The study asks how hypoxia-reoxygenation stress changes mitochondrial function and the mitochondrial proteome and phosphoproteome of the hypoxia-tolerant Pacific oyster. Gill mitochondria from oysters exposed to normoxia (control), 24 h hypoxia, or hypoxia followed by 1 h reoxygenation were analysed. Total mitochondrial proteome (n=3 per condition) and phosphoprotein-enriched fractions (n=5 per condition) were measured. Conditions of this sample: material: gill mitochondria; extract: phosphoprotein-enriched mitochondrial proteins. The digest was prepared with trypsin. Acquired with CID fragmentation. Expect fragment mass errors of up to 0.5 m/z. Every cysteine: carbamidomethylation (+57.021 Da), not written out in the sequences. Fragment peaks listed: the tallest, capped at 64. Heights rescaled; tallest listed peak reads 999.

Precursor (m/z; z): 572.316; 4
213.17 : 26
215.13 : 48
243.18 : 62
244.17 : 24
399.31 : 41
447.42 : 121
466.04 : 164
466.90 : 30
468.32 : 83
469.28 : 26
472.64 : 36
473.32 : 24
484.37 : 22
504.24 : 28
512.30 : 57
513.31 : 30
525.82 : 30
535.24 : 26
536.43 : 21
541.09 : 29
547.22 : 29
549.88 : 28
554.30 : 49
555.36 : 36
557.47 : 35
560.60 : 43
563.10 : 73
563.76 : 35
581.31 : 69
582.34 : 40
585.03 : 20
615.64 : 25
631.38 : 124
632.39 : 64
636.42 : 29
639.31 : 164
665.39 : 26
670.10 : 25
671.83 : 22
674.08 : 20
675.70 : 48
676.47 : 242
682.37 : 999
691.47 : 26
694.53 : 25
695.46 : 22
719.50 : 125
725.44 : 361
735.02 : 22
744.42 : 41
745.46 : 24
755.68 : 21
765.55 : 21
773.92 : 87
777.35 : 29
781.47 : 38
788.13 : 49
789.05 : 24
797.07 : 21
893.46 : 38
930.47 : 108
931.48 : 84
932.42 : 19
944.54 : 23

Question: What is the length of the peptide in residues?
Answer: It contains 19 residues.

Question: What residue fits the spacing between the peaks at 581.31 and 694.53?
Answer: Observed 113.22, residue mass 113.08, matched to leucine or isoleucine (L/I).

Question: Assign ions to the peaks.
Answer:
  215.13 a2
  243.18 b2
  468.32 y4
  469.28 y4 isotope
  535.24 b4
  581.31 y5
  639.31 y16 3+
  682.37 y17 3+
  691.47 y12 2+
  694.53 y6
  725.44 y18 3+
  755.68 y13 2+
  777.35 b6
  781.47 y7

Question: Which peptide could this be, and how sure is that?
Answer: LEEYLEKPNLLYSLLSHPK
Assignment confidence: firm

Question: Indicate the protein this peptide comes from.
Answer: Cytochrome P450 10 (A0A8W8JEC6), residues 291 to 309.

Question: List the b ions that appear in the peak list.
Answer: b2, b4 and b6.